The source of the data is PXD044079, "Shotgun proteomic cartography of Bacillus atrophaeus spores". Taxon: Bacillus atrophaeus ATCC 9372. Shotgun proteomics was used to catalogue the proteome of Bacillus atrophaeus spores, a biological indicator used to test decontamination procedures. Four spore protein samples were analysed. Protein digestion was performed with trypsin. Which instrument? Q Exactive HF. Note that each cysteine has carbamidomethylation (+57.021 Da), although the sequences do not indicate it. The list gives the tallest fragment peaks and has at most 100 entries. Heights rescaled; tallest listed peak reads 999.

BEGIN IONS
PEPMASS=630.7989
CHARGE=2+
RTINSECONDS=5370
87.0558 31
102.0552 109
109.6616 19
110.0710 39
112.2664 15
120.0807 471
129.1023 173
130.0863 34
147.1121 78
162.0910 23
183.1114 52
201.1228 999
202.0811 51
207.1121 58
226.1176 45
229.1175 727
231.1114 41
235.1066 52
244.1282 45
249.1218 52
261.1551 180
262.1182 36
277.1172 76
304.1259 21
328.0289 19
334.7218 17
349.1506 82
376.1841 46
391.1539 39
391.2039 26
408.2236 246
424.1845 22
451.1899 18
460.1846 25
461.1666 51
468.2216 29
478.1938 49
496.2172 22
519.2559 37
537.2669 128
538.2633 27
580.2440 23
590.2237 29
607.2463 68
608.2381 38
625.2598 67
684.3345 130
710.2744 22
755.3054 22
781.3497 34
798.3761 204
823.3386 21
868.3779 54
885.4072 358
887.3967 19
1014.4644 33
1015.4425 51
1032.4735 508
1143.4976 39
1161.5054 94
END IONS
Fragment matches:
147.1121	y1
261.1551	y2
408.2236	y3
537.2669	y4
684.3345	y5
798.3761	y6
885.4072	y7
1032.4735	y8
1161.5054	y9
229.1175	b2
376.1841	b3
129.1023	y1-H2O
130.0863	y1-NH3
244.1282	y2-NH3
519.2559	y4-H2O
781.3497	y6-NH3
868.3779	y7-NH3
1014.4644	y8-H2O
1015.4425	y8-NH3
1143.4976	y9-H2O
201.1228	a2
202.0811	internal SN
207.1121	internal FS-CO
235.1066	internal FS
249.1218	internal EF-CO
262.1182	internal NF
277.1172	internal EF
349.1506	internal FSN
424.1845	internal FEF
478.1938	internal EFSN
496.2172	internal FSNF
87.0558	imm(N)
102.0552	imm(E)
120.0807	imm(F)
ID: VEFSNFEFNK, probability 99%
Theoretical neutral mass: 1259.5823 Da
Intensity explained: 87%
Protein: Lipoprotein (BATR1942_21055, A0ABM5M4P2)
Taxon: Bacillus atrophaeus
Precursor neutral mass: 1259.583 Da
Stretches of unproven order: none